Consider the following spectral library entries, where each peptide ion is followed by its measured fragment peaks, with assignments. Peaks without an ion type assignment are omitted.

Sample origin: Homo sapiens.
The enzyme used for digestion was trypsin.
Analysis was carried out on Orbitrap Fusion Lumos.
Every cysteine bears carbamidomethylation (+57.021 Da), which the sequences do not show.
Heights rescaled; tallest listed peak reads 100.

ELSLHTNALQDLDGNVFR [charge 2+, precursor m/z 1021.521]
m/z 110.071 I 40.4 imm. H
m/z 120.080 I 18.3 imm. F
m/z 175.119 I 37.3 y1
m/z 201.123 I 15.3 LS internal
m/z 215.138 I 15.8 a2
m/z 239.113 I 17.2 HT internal
m/z 243.133 I 18.1 b2
m/z 312.154 I 15.8 b3-18
m/z 330.165 I 25.4 b3
m/z 552.312 I 19.0 a5
m/z 580.307 I 21.8 b5
m/z 592.321 I 86.1 y5
m/z 663.345 I 15.5 b6-18
m/z 681.356 I 17.9 b6
m/z 707.346 I 16.4 y6
m/z 791.393 I 23.8 y14-18^2+
m/z 800.399 I 45.1 y14^2+
m/z 820.434 I 40.9 y7
m/z 848.428 I 23.0 b8-18
m/z 866.434 I 21.0 b8
m/z 935.461 I 27.1 y8
m/z 979.518 I 15.3 b9
m/z 1012.512 I 68.5 parent-18^2+
m/z 1013.013 I 100.0 parent-17^2+
m/z 1063.517 I 44.5 y9
m/z 1176.602 I 42.3 y10
m/z 1222.604 I 18.8 b11
m/z 1247.635 I 28.8 y11
m/z 1361.685 I 59.1 y12
m/z 1462.734 I 64.4 y13
m/z 1599.775 I 19.2 y14
Confidence: 99%

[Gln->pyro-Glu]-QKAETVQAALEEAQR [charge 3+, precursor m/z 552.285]
m/z 157.133 I 10.7 AL-28 internal
m/z 175.119 I 31.6 y1
m/z 185.128 I 11.7 AL internal
m/z 374.213 I 26.9 y3
m/z 384.697 I 17.8 b7^2+
m/z 420.215 I 25.6 b8^2+
m/z 503.256 I 53.3 y4
m/z 523.251 I 14.0 b5-18
m/z 541.260 I 10.4 b5
m/z 614.288 I 12.2 y5-18
m/z 622.320 I 11.8 b6-18
m/z 632.298 I 100.0 y5
m/z 640.330 I 21.6 b6
m/z 745.383 I 79.5 y6
m/z 768.388 I 22.9 b7
m/z 816.421 I 36.8 y7
m/z 839.424 I 30.3 b8
m/z 887.457 I 31.1 y8
m/z 910.462 I 27.8 b9
Confidence: 99%

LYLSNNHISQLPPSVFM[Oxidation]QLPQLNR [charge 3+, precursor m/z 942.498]
m/z 136.076 I 12.9 imm. Y
m/z 175.119 I 8.6 y1
m/z 201.123 I 6.9 LS internal
m/z 249.159 I 16.4 a2
m/z 264.133 I 6.9 PPS-18 internal
m/z 277.154 I 14.6 b2
m/z 282.144 I 8.0 PPS internal
m/z 289.161 I 10.1 y2
m/z 381.213 I 10.1 PPSV internal
m/z 402.245 I 8.4 y3
m/z 585.797 I 7.5 b10^2+
m/z 627.357 I 100.0 y5
m/z 739.909 I 33.9 y13-64^2+
m/z 771.908 I 86.8 y13^2+
m/z 842.416 I 14.3 b7
m/z 868.497 I 26.4 y7
m/z 951.535 I 10.2 y8-64
m/z 955.499 I 16.6 b8
m/z 1015.537 I 12.3 y8
m/z 1042.530 I 8.2 b9
m/z 1098.606 I 17.1 y9-64
m/z 1152.581 I 12.5 b10-18
m/z 1162.606 I 20.1 y9
m/z 1170.589 I 31.1 b10
m/z 1255.674 I 10.1 a11
m/z 1266.653 I 11.0 b11-17
m/z 1283.673 I 71.3 b11
m/z 1381.753 I 11.4 y12-64
m/z 1445.754 I 15.3 y12
m/z 1542.807 I 13.0 y13
Confidence: 99%